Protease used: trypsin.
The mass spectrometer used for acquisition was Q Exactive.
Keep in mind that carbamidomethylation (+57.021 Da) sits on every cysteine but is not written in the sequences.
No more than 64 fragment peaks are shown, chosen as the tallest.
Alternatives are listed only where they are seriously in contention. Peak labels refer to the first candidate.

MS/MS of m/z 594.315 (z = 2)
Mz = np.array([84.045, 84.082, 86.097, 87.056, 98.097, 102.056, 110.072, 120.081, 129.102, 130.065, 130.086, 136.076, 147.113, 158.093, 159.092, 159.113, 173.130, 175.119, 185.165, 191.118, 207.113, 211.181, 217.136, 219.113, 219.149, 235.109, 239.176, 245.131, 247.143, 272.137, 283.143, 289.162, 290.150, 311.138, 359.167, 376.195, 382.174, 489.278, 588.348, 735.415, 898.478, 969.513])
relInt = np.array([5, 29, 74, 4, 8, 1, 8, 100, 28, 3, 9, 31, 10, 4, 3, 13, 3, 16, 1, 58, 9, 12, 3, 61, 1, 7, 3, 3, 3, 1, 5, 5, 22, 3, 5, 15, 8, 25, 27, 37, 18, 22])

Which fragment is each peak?
175.119 y1 +R, 289.162 y3 +GG, 376.195 y4 +S, 489.278 y5 +L, 588.348 y6 +V, 735.415 y7 +F, 898.478 y8 +Y, 969.513 y9 +A, 219.113 b2 +AF, 290.150 b3 +A, 158.093 y1-NH3, 359.167 y4-NH3, 272.137 b3-H2O, 191.118 a2, 207.113 internal-AY-CO, 219.149 internal-FV-CO, 235.109 internal-AY, 247.143 internal-FV, 283.143 internal-YF-CO, 311.138 internal-YF, 382.174 internal-FAY, 86.097 immonium L/I, 120.081 immonium F, 136.076 immonium Y

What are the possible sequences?
AFAYFVLSGGR [confident]

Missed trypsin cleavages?
There are none.

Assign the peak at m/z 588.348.
The peak at m/z 588.348 belongs to y6, i.e. the last 6 residues (VLSGGR), charge 1+.

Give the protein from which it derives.
Cytochrome b-c1 complex subunit Rieske-1, mitochondrial (UCR1-1, Q94JS0), residues 110 to 120; number of other genes with the same peptide: 5.

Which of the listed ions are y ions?
y1, y3, y4, y5, y6, y7, y8 and y9.